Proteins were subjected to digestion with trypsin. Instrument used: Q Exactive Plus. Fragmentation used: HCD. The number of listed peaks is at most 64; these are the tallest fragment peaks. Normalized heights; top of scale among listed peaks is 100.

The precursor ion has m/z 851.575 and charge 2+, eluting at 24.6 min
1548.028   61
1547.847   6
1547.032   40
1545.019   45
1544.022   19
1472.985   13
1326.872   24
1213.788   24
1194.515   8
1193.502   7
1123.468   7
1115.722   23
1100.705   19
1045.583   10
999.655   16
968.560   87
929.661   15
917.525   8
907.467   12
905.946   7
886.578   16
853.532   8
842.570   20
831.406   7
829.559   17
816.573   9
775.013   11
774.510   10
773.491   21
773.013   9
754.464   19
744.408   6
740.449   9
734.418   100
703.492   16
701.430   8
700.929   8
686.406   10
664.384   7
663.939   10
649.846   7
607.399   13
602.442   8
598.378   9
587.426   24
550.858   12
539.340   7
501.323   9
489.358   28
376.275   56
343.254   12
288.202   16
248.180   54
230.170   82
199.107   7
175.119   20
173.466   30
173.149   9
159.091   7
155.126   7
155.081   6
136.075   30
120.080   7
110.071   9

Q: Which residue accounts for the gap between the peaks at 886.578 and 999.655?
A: The gap amounts to 113.077; the matching residue is leucine or isoleucine (L/I) at residue mass 113.084.

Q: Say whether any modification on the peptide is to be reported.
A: The answer is yes: a TMT 6/10/11-plex tag on the N-terminus, a TMT 6/10/11-plex tag on K1 and a TMT 6/10/11-plex tag on K9.

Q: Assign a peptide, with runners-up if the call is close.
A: [TMT6plex]-K[TMT6plex]GEIITILK[TMT6plex]
ID confidence: 0.99

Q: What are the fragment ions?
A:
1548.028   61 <?>
1547.847   6 <?>
1547.032   40 <?>
1545.019   45 <?>
1544.022   19 <?>
1472.985   13 <?>
1326.872   24 <b(8)>
1213.788   24 <b(7)>
1194.515   8 <?>
1193.502   7 <?>
1123.468   7 <?>
1115.722   23 <y(8)>
1100.705   19 <b(6)>
1045.583   10 <?>
999.655   16 <b(5)>
968.560   87 <?>
929.661   15 <y(6)>
917.525   8 <?>
907.467   12 <?>
905.946   7 <?>
886.578   16 <b(4)>
853.532   8 <?>
842.570   20 <prec-H2O(2+)>
831.406   7 <?>
829.559   17 <?>
816.573   9 <y(5)>
775.013   11 <?>
774.510   10 <?>
773.491   21 <b(3)>
773.013   9 <?>
754.464   19 <?>
744.408   6 <?>
740.449   9 <?>
734.418   100 <?>
703.492   16 <y(4)>
701.430   8 <?>
700.929   8 <?>
686.406   10 <?>
664.384   7 <?>
663.939   10 <b(8)(2+)>
649.846   7 <?>
607.399   13 <b(7)(2+)>
602.442   8 <y(3)>
598.378   9 <?>
587.426   24 <b(1)>
550.858   12 <b(6)(2+)>
539.340   7 <?>
501.323   9 <?>
489.358   28 <y(2)>
376.275   56 <y(1)>
343.254   12 <?>
288.202   16 <?>
248.180   54 <?>
230.170   82 <whole tag>
199.107   7 <?>
175.119   20 <?>
173.466   30 <?>
173.149   9 <?>
159.091   7 <?>
155.126   7 <?>
155.081   6 <?>
136.075   30 <?>
120.080   7 <?>
110.071   9 <?>

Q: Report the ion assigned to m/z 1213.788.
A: The signal at m/z 1213.788 is annotated b(7): the first 7 residues (KGEIITI), charge 1+.